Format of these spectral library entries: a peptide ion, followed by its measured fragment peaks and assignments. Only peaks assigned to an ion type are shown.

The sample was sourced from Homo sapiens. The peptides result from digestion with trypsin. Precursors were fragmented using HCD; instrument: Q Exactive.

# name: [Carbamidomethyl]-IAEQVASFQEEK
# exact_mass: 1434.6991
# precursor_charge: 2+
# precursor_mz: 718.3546
Mass      Rel. Int. Annotation
=============================
101.071   17        immonium Q
102.055   6         immonium E
120.081   15        immonium F
129.102   35        y1-H2O+
130.086   11        y1-NH3+
143.118   100       a1+
147.113   22        y1+
214.155   47        a2+
240.098   7         internal EQ-H2O
242.150   31        b2+
258.108   9         internal EQ
258.145   8         y2-H2O+
371.192   10        b3+
387.188   4         y3-H2O+
499.254   6         b4+
533.254   5         y4+
680.322   7         y5+
767.357   9         y6+
838.392   16        y7+
937.457   8         y8+
1048.491  4         y9-NH3+
1194.560  6         y10+
1265.608  6         y11+
//
Certainty: fairly high, 90%